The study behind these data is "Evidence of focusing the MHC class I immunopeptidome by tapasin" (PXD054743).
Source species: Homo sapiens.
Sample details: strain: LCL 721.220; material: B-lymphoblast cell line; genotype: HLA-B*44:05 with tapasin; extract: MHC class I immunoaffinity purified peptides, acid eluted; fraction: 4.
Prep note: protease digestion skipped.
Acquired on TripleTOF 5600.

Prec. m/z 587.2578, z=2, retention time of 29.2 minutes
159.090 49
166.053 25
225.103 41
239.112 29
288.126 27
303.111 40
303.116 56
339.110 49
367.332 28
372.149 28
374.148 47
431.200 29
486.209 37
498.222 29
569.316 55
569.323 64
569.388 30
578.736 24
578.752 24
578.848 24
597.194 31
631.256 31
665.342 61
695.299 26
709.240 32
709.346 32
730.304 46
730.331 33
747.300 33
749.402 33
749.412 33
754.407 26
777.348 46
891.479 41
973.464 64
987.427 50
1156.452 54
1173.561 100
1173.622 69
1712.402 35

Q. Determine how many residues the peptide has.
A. 9 residues.

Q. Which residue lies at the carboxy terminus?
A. M = methionine.

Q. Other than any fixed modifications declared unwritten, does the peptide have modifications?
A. Reportable modification: yes; oxidation on M9.

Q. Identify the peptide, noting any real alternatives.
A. WEQDQIAHM(ox), probability 99%

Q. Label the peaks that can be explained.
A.
159.090: imm. W
166.053: y1
239.112: y2-CH4SO
303.111: y2
374.148: y3
578.736: prec-NH3++
987.427: y8

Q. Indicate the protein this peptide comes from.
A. ATP-binding cassette sub-family F member 2 (ABCF2, Q9UG63), residues 330 to 338.

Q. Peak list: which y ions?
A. y1, y2, y3 and y8.

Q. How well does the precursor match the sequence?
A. Compared with the calculated m/z (587.2533), the error amounts to +7.7 ppm.